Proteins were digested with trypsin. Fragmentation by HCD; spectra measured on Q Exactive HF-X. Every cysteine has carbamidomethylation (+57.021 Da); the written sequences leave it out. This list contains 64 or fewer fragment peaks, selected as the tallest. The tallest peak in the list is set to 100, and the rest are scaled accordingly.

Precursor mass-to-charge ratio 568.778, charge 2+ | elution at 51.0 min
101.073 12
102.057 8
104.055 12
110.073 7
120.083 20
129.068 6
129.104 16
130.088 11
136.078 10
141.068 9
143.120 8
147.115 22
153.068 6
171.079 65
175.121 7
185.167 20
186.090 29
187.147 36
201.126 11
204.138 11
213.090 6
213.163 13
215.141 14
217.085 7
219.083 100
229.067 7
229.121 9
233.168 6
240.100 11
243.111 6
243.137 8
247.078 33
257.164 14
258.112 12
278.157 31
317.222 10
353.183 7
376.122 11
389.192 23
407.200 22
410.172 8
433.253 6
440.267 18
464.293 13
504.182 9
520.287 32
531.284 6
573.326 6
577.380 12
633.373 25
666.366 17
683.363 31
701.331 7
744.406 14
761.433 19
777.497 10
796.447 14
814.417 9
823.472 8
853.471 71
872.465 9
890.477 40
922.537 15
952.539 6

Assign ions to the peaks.
147.115 (y1 +K); 278.157 (y2 +M); 407.200 (y3 +E); 520.287 (y4 +I); 633.373 (y5 +I); 761.433 (y6 +Q); 890.477 (y7 +E); 247.078 (b2 +DM); 376.122 (b3 +E); 504.182 (b4 +Q); 129.104 (y1-H2O); 130.088 (y1-NH3); 389.192 (y3-H2O); 744.406 (y6-NH3); 872.465 (y7-H2O); 229.067 (b2-H2O); 219.083 (a2); 101.073 (Imm-Q); 102.057 (Imm-E); 104.055 (Imm-M)

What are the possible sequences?
DMEQIIEMK (almost certain)
Probably mixed in: GGAVGLITYMR, charge 2, m/z 569.32; its peaks: 175.121 (y1); 186.090 (b3); 683.363 (y5); 796.447 (y6); 853.471 (y7); 952.539 (y8)